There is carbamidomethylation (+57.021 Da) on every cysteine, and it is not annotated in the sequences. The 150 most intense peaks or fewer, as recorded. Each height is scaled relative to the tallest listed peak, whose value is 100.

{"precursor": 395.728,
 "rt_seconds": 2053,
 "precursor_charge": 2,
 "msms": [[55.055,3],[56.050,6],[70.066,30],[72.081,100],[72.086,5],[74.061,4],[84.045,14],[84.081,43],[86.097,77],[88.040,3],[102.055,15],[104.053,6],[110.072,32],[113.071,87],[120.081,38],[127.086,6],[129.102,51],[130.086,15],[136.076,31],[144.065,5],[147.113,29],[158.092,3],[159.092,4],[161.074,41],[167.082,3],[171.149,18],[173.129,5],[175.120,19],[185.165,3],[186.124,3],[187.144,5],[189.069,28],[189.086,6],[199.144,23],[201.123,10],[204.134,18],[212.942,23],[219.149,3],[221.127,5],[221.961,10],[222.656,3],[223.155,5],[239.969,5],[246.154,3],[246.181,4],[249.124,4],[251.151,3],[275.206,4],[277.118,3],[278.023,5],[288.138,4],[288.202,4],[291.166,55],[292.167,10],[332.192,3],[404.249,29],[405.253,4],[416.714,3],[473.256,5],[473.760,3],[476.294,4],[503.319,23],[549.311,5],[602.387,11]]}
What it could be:
1. GMVVISGK 99%
Modifications: none; Molecular formula: C34H63N9O10S; Calculated monoisotopic mass: 789.4419 Da; Bond coverage: 6 of 7; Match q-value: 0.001; Precursor neutral mass: 789.441 Da; Order taken from the database: G1-M2
Peak assignments:
| m/z | ion |
|---|---|
| 72.08 | immonium V |
| 84.08 | immonium K-17 |
| 86.10 | immonium L/I |
| 104.05 | immonium M |
| 129.10 | y1-18 |
| 130.09 | y1-17 |
| 147.11 | y1 |
| 161.07 | a2 |
| 171.15 | internal VV-28 |
| 173.13 | internal IS-28 |
| 186.12 | y2-18 |
| 189.07 | b2 |
| 199.14 | internal VV |
| 201.12 | internal IS |
| 204.13 | y2 |
| 288.14 | b3 |
| 291.17 | y3 |
| 292.17 | y3 13C |
| 404.25 | y4 |
| 405.25 | y4 13C |
| 503.32 | y5 |
| 602.39 | y6 |

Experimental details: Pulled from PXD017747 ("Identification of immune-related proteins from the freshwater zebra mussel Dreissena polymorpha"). Organism: Dreissena polymorpha. Proteins were cut into peptides with trypsin. The experiment used Q Exactive HF as its mass spectrometer.